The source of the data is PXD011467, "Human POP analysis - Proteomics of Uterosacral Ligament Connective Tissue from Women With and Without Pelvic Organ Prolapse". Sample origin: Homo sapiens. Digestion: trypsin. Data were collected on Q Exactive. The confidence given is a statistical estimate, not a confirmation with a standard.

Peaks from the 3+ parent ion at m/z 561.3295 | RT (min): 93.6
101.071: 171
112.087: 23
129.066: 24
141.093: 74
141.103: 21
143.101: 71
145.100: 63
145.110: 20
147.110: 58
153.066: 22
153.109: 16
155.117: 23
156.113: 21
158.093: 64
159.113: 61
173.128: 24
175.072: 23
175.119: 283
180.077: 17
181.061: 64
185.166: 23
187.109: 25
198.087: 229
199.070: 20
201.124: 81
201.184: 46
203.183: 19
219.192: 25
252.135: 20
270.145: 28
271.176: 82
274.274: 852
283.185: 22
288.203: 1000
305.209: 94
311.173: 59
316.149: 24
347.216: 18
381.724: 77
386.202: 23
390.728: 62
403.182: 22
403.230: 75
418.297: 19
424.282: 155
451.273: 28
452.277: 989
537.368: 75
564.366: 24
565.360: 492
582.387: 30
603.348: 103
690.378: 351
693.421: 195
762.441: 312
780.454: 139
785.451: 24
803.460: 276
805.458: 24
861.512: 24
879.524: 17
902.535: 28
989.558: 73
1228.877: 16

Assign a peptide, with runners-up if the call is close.
(+304.21)-FIQSVLSSIDLR
Chance of being right: 0.99
Next best: nothing close

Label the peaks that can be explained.
288.203 [y2+], 452.277 [b1+], 565.360 [b2+], 690.378 [y6+], 762.441 [b4-H2O+], 175.119 [y1+], 803.460 [y7+], 693.421 [b3+], 101.071 [immonium Q], 424.282 [a1+], 780.454 [b4+], 603.348 [y5+], 271.176 [y2-NH3+], 201.124 [int(LS)], 403.230 [y3+], 537.368 [a2+], 989.558 [y9+], 158.093 [y1-NH3+], 159.113 [int(SV-CO)], 902.535 [y8+], 187.109 [int(SV)], 173.128 [int(LS-CO)], 785.451 [y7-H2O+], 316.149 [int(SID)], 861.512 [b5-H2O+], 175.072 [int(SS)], 112.087 [immonium R-NH3], 386.202 [y3-NH3+], 403.182 [int(SSID)], 879.524 [b5+]

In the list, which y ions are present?
y1, y2, y3, y5, y6, y7, y8 and y9.

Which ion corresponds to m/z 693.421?
m/z: 693.421 | Ion: b3+ | Description: the first 3 residues (FIQ), charge 1+